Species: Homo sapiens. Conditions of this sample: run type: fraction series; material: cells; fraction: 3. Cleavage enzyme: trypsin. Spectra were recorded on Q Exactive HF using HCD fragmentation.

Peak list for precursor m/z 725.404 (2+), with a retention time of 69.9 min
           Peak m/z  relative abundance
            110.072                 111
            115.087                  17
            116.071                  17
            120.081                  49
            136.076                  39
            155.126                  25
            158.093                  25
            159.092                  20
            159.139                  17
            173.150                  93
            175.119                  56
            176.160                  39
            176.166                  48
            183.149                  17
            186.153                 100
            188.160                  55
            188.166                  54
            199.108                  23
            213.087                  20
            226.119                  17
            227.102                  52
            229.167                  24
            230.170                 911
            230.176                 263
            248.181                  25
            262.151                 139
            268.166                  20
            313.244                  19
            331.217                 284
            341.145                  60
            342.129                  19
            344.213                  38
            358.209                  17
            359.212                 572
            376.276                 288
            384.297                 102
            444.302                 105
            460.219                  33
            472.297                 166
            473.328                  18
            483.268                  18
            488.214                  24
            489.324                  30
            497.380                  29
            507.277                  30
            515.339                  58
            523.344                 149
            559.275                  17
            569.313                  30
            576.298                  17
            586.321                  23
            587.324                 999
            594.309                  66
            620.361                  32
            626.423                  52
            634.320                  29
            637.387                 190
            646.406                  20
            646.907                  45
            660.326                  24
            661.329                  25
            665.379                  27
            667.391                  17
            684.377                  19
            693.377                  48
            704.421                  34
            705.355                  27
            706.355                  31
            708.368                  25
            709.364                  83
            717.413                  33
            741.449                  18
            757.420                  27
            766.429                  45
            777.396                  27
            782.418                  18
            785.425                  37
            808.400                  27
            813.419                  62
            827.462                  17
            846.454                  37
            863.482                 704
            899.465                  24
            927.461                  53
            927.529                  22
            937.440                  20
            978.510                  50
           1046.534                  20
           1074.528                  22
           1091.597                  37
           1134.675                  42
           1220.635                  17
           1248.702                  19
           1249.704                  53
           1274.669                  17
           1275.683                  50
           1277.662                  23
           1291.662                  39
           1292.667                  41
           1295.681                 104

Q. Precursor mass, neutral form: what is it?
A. Mass (neutral) 1448.793 Da, computed as (m/z − 1.00728) × 2.

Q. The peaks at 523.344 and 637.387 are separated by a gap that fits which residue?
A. They sit 114.043 apart, and that matches asparagine (N) (residue mass 114.043).

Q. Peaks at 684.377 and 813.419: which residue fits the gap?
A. The two peaks differ by 129.042; this matches glutamate (E), residue mass 129.043.

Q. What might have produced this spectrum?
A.
#1 (tmt)-EIDPENFK(tmt) [99%]

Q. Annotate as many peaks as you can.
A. 120.081 -> immonium F; 199.108 -> PE-CO internal; 213.087 -> DP internal; 227.102 -> PE internal; 230.170 -> tag ion; 331.217 -> a1; 341.145 -> PEN internal; 342.129 -> DPE internal; 359.212 -> b1; 376.276 -> y1; 444.302 -> a2; 472.297 -> b2; 488.214 -> PENF internal; 523.344 -> y2; 569.313 -> b3-H2O; 587.324 -> b3; 620.361 -> y3-NH3; 637.387 -> y3; 684.377 -> b4; 766.429 -> y4; 785.425 -> a5; 813.419 -> b5; 846.454 -> y5-NH3; 863.482 -> y5; 899.465 -> a6; 927.461 -> b6; 978.510 -> y6; 1046.534 -> a7; 1074.528 -> b7; 1091.597 -> y7